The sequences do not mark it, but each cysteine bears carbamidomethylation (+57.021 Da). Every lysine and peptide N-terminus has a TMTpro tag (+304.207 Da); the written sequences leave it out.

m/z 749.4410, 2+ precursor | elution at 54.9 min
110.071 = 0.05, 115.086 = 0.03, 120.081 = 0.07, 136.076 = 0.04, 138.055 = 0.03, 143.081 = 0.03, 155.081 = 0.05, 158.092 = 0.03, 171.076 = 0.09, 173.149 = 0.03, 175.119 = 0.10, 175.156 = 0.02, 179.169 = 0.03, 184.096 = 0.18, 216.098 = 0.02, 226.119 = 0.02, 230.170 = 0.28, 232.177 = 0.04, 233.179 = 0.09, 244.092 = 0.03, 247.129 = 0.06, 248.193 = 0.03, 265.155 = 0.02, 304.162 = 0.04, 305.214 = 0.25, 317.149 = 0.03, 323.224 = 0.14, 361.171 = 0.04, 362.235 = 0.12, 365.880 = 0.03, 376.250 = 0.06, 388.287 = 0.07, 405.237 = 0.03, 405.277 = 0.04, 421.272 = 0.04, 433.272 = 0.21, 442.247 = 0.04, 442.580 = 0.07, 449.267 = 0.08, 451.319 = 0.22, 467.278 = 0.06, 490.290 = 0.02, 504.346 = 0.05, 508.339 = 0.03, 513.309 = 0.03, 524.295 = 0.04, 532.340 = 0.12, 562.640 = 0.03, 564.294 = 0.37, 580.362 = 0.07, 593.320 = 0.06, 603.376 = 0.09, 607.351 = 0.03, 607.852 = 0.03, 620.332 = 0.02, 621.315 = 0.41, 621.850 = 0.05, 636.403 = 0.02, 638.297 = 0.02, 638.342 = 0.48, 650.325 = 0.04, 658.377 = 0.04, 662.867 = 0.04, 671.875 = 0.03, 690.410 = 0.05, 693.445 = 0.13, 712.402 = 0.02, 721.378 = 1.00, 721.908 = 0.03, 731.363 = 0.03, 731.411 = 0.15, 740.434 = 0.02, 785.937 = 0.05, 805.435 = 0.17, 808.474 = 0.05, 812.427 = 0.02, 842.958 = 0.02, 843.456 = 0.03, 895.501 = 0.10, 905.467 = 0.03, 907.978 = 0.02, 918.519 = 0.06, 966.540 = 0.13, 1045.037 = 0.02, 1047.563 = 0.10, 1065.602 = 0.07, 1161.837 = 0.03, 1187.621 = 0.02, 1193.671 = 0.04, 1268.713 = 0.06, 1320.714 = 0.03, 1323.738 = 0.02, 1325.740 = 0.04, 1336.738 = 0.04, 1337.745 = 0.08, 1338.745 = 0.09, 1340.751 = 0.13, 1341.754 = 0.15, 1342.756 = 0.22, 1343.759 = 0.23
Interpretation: QVASN[Deamidated]LEK
Conf.: firm, 99%
Theoretical neutral mass: 1496.8696 Da; Precursor mass error: -1.4 ppm; Protein match: Myosin-10 (MYH10, P35580); Residues the ladder does not order: none
Matched peaks: 451.319 = y1, 580.362 = y2, 693.445 = y3, 808.474 = y4, 895.501 = y5, 966.540 = y6, 1065.602 = y7, 433.272 = b1, 532.340 = b2, 603.376 = b3, 690.410 = b4, 805.435 = b5, 918.519 = b6, 1047.563 = b7, 405.277 = a1, 504.346 = a2, 740.434 = precursor-H2O²⁺, 305.214 = whole tag

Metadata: Sample organism: Homo sapiens. Digest: trypsin. Precursors were fragmented using HCD; instrument: Orbitrap Exploris 480.